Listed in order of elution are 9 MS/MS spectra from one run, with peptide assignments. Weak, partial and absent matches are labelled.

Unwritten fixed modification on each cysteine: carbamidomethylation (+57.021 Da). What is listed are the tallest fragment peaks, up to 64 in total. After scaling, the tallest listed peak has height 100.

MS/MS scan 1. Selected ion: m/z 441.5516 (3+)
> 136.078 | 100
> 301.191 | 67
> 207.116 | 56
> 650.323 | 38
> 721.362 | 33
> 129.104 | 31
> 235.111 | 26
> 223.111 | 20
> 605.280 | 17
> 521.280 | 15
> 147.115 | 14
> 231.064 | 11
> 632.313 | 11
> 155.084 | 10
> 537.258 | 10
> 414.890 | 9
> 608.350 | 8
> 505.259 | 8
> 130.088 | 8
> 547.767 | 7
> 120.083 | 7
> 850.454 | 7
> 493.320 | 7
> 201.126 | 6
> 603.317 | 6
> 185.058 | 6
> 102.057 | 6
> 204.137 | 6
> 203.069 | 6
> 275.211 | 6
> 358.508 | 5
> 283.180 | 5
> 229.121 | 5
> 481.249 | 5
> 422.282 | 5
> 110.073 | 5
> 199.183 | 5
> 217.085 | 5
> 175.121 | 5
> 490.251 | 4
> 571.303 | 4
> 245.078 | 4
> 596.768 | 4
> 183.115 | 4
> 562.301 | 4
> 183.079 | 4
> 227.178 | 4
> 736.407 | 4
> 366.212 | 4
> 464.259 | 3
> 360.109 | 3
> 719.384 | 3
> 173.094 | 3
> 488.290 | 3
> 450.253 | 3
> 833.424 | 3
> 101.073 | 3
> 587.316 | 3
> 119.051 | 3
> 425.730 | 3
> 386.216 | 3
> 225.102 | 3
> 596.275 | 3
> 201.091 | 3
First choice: IDDENQDAFKK, 0.99
Elemental formula: C56H87N15O22
Cleavages seen: 10 of 10
Organism: Carnobacterium maltaromaticum
Matched peaks: 101.073 [immonium Q] | 102.057 [immonium E] | 120.083 [immonium F] | 129.104 [y1-H2O] | 130.088 [y1-NH3] | 147.115 [y1] | 201.126 [a2] | 229.121 [b2] | 275.211 [y2] | 422.282 [y3] | 425.730 [y7++] | 481.249 [y8-H2O++] | 490.251 [y8++] | 493.320 [y4] | 547.767 [y9++] | 596.275 [y10-H2O++] | 596.768 [y10-NH3++] | 605.280 [y10++] | 608.350 [y5] | 719.384 [y6-NH3] | 736.407 [y6] | 833.424 [y7-NH3] | 850.454 [y7]

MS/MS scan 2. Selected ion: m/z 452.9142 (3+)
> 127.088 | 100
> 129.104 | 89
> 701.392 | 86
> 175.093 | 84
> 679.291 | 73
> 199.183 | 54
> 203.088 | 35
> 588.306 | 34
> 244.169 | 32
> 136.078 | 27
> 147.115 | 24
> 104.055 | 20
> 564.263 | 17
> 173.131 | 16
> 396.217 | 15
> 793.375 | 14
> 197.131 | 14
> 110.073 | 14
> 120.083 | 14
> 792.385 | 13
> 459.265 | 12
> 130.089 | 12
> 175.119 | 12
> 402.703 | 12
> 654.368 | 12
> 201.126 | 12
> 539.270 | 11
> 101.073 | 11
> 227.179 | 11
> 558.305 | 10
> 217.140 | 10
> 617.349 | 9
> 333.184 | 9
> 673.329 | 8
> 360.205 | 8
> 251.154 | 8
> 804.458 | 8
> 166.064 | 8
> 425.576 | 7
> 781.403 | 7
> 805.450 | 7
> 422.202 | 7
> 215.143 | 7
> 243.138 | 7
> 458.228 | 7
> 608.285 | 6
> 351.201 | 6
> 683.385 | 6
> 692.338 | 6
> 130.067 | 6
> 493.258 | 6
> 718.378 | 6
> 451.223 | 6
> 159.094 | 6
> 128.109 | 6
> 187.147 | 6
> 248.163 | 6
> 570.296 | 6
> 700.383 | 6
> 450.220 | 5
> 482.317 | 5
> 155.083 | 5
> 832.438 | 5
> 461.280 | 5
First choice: QLLTHM(+15.99)SGIQGR, 0.45
Matched peaks: 101.073 [a1] | 104.055 [immonium M] | 110.073 [immonium H] | 175.119 [y1] | 360.205 [y3] | 451.223 [y8++] | 617.349 [y6]

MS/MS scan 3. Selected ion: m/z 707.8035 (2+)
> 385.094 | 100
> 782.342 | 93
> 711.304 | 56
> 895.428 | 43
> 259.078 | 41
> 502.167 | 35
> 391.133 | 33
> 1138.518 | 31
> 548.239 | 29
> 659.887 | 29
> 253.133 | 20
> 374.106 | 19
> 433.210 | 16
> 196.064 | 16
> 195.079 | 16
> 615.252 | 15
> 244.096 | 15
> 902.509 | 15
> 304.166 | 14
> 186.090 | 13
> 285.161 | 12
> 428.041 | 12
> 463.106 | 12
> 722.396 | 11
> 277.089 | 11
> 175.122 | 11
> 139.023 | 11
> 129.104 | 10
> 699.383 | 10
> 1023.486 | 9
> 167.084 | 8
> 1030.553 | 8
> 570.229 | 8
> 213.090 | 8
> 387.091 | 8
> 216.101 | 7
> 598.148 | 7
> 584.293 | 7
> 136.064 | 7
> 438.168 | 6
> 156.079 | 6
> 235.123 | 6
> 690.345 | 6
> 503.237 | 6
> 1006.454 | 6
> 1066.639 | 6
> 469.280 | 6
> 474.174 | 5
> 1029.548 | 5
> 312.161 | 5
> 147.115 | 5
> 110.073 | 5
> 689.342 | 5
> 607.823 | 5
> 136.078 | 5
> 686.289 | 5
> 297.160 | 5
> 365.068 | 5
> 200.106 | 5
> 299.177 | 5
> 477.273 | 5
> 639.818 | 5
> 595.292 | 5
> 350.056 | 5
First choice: EM(+15.99)DQLAYDEER, 0.99
Elemental formula: C57H87N15O25S
Cleavages seen: 9 of 10
Organism: Carnobacterium maltaromaticum
Matched peaks: 136.078 [immonium Y] | 175.122 [y1] | 213.090 [b2-CH4SO] | 216.101 [DQ-CO internal] | 244.096 [DQ internal] | 259.078 [b2-H2O] | 277.089 [b2] | 304.166 [y2] | 374.106 [b3-H2O] | 391.133 [M(+15.99)DQ internal] | 433.210 [y3] | 502.167 [b4-H2O] | 548.239 [y4] | 615.252 [b5-H2O] | 686.289 [b6-H2O] | 711.304 [y5] | 782.342 [y6] | 895.428 [y7] | 1006.454 [y8-NH3] | 1023.486 [y8] | 1138.518 [y9]

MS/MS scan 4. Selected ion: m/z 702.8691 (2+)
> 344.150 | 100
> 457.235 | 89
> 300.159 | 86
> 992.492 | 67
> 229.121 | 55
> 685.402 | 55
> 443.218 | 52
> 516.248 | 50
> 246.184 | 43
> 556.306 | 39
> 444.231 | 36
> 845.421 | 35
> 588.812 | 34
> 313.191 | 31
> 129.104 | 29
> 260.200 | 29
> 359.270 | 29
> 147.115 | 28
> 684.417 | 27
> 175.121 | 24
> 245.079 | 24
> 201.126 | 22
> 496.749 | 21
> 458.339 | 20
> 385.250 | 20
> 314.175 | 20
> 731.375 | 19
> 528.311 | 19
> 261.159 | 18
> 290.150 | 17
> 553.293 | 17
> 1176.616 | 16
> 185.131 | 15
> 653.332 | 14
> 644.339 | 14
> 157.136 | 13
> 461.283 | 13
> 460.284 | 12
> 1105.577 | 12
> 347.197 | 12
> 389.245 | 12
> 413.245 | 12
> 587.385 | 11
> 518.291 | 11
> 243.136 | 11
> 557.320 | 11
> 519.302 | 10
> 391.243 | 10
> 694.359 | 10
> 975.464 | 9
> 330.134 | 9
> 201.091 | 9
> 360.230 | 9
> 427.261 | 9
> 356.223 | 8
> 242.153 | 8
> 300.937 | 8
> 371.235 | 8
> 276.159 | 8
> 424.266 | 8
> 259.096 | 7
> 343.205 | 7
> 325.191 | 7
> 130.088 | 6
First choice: VEAIFNSKPEDR, 0.99
Elemental formula: C61H97N17O21
Cleavages seen: 10 of 11
Matched peaks: 175.121 [y1] | 201.126 [a2] | 229.121 [b2] | 290.150 [y2] | 300.159 [b3] | 313.191 [SKP internal] | 314.175 [EAI internal] | 385.250 [a4] | 413.245 [b4] | 496.749 [y8++] | 516.248 [y4] | 553.293 [y9++] | 588.812 [y10++] | 644.339 [y5] | 653.332 [y11++] | 694.359 [prec-NH3++] | 731.375 [y6] | 845.421 [y7] | 975.464 [y8-NH3] | 992.492 [y8] | 1105.577 [y9] | 1176.616 [y10]

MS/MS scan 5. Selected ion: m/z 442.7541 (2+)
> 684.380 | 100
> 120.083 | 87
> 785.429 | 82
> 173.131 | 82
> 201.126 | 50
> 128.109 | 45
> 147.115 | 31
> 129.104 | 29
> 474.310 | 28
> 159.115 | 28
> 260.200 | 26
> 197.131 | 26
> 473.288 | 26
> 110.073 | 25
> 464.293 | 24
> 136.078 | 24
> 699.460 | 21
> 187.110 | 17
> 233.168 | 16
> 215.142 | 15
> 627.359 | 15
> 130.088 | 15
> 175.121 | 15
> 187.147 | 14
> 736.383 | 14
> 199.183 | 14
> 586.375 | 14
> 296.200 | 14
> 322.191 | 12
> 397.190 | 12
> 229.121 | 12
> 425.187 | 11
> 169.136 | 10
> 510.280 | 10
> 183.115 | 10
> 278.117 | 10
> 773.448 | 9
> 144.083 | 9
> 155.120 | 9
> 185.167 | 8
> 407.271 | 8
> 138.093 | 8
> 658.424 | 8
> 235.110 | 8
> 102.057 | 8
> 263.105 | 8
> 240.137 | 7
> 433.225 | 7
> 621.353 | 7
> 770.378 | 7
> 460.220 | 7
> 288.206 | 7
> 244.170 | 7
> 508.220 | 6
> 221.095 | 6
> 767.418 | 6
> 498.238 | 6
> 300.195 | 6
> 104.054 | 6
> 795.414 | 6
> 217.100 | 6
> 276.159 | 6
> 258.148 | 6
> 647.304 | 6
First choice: VTGYGFLK, 0.99
Elemental formula: C43H65N9O11
Cleavages seen: 7 of 7
Organism: Carnobacterium maltaromaticum
Matched peaks: 120.083 [immonium F] | 129.104 [y1-H2O] | 130.088 [y1-NH3] | 136.078 [immonium Y] | 147.115 [y1] | 173.131 [a2] | 183.115 [b2-H2O] | 201.126 [b2] | 221.095 [GY internal] | 240.137 [b3-H2O] | 258.148 [b3] | 260.200 [y2] | 278.117 [GYG internal] | 407.271 [y3] | 425.187 [GYGF internal] | 460.220 [b5-H2O] | 464.293 [y4] | 627.359 [y5] | 684.380 [y6] | 767.418 [y7-H2O] | 785.429 [y7]

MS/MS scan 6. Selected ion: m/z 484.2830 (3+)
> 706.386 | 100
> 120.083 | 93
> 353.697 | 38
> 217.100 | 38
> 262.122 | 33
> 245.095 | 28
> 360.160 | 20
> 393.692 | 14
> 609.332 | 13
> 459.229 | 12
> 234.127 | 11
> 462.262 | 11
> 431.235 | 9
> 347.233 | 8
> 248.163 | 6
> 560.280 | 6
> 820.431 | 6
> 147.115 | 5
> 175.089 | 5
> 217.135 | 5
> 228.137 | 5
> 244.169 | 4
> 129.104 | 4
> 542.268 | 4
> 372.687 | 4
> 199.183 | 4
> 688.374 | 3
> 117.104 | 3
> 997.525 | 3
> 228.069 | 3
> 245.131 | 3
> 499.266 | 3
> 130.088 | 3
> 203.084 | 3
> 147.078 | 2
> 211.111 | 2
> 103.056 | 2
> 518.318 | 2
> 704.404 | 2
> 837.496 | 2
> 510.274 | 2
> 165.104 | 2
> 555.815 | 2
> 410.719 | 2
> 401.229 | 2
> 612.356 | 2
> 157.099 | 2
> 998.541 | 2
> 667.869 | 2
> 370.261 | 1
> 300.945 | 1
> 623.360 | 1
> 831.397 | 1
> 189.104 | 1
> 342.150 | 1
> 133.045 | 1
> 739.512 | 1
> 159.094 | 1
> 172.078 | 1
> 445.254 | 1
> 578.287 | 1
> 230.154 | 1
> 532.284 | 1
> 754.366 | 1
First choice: VQLICTLIHEPK, 0.90
Elemental formula: C65H111N17O18S
Cleavages seen: 8 of 11
Organism: Carnobacterium maltaromaticum
Matched peaks: 129.104 [y1-H2O] | 130.088 [y1-NH3] | 133.045 [immonium C(cam)] | 147.115 [y1] | 211.111 [b2-NH3] | 228.137 [b2] | 244.169 [y2] | 499.266 [y8++] | 510.274 [y4] | 555.815 [y9++] | 612.356 [y10++] | 623.360 [y5] | 667.869 [y11-NH3++] | 837.496 [y7] | 997.525 [y8]
Looks chimeric with: FNPFDVTK (2+, m/z 484.25): 248.163 [y2] | 262.122 [b2] | 347.233 [y3] | 462.262 [y4] | 609.332 [y5] | 706.386 [y6] | 820.431 [y7]

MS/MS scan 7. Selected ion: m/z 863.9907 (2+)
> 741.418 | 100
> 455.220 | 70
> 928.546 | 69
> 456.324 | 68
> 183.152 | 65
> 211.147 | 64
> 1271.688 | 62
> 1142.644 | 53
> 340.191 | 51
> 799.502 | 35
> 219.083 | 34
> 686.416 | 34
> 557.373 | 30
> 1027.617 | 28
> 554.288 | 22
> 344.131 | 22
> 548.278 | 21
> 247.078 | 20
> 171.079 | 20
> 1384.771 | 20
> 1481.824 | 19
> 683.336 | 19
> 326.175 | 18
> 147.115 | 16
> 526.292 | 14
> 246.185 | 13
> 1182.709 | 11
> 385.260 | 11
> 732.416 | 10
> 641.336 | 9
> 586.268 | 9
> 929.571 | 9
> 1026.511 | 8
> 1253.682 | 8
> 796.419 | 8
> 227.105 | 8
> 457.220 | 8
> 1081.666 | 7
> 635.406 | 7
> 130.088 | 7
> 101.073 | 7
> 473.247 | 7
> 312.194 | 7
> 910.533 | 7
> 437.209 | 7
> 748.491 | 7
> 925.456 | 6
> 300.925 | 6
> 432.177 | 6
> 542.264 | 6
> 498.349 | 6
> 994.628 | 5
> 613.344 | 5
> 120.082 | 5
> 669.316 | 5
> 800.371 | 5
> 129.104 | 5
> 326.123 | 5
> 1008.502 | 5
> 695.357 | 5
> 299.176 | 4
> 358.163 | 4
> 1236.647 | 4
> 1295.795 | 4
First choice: SSQELTSFVLHLPIR, 0.90
Elemental formula: C78H127N21O23
Cleavages seen: 8 of 14
Organism: Carnobacterium maltaromaticum
Matched peaks: 101.073 [immonium Q] | 120.082 [immonium F] | 385.260 [y3] | 432.177 [b4] | 498.349 [y4] | 635.406 [y5] | 748.491 [y6] | 994.628 [y8] | 1081.666 [y9] | 1182.709 [y10] | 1295.795 [y11]
Looks chimeric with: DMPLEDVEIETPLVK (2+, m/z 864.45): 147.115 [y1] | 246.185 [y2] | 247.078 [b2] | 344.131 [b3] | 456.324 [y4] | 457.220 [b4] | 557.373 [y5] | 686.416 [y6] | 799.502 [y7] | 928.546 [y8] | 1027.617 [y9] | 1142.644 [y10] | 1271.688 [y11] | 1384.771 [y12] | 1481.824 [y13]

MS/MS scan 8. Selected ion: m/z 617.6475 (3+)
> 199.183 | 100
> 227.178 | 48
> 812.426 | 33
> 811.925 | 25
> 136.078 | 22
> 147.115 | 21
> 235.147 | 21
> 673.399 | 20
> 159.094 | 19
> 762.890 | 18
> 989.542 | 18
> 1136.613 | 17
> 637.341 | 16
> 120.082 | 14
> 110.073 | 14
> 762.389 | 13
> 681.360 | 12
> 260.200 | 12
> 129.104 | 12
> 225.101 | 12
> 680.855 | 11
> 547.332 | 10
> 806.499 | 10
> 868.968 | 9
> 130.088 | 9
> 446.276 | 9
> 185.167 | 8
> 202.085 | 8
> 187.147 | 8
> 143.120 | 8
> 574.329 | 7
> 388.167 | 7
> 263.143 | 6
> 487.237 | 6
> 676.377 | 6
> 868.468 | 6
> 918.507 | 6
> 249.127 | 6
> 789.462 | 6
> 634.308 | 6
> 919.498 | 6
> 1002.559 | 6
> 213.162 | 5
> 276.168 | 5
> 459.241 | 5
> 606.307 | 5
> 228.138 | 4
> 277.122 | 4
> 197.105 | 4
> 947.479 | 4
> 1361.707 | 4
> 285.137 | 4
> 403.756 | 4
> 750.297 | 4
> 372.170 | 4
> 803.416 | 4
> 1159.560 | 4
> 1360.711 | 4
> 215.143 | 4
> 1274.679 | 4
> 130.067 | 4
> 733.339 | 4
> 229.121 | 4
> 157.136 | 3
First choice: FEGTEDAVDTIVQAVEK, 0.90
Elemental formula: C80H127N19O31
Cleavages seen: 6 of 16
Organism: Carnobacterium maltaromaticum
Matched peaks: 120.082 [immonium F] | 129.104 [y1-H2O] | 130.088 [y1-NH3] | 147.115 [y1] | 249.127 [a2] | 277.122 [b2] | 574.329 [y5] | 673.399 [y6] | 750.297 [b7] | 1002.559 [y9]
Looks chimeric with: LLVYSHFAELETWLK (3+, m/z 617.01): 227.178 [b2] | 260.200 [y2] | 547.332 [y4] | 676.377 [y5] | 789.462 [y6] | 918.507 [y7] | 989.542 [y8] | 1136.613 [y9] | 1360.711 [y11]

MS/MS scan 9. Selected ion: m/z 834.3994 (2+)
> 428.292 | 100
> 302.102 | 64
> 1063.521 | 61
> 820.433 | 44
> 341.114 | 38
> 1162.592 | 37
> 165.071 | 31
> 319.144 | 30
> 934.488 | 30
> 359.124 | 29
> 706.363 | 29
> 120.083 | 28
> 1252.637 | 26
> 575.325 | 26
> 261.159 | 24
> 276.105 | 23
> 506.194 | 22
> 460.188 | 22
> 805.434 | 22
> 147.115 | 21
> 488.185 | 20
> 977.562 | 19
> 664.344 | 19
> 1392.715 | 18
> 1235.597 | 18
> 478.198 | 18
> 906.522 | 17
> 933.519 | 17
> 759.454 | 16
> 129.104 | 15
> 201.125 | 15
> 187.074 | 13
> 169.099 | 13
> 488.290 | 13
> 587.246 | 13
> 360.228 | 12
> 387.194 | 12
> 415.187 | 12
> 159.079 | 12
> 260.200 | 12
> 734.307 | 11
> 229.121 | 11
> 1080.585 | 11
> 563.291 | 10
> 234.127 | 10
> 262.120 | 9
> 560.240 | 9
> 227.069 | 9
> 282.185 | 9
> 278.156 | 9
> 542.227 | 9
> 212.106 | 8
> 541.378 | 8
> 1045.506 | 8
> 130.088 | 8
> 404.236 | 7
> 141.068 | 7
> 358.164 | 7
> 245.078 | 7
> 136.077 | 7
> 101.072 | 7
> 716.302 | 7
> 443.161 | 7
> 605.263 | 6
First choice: EDNFVEEVMSQVNK, 0.90
Elemental formula: C70H110N18O27S
Cleavages seen: 12 of 13
Organism: Carnobacterium maltaromaticum
Matched peaks: 101.072 [immonium Q] | 120.083 [immonium F] | 129.104 [y1-H2O] | 130.088 [y1-NH3] | 147.115 [y1] | 227.069 [b2-H2O] | 245.078 [b2] | 261.159 [y2] | 341.114 [b3-H2O] | 358.164 [VEE internal] | 359.124 [b3] | 360.228 [y3] | 478.198 [a4] | 488.185 [b4-H2O] | 488.290 [y4] | 506.194 [b4] | 575.325 [y5] | 605.263 [b5] | 706.363 [y6] | 716.302 [b6-H2O] | 734.307 [b6] | 805.434 [y7] | 1045.506 [y9-H2O] | 1063.521 [y9] | 1162.592 [y10]

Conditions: Digested with trypsin. The mass spectrometer used was Q Exactive HF-X, with HCD as the fragmentation method.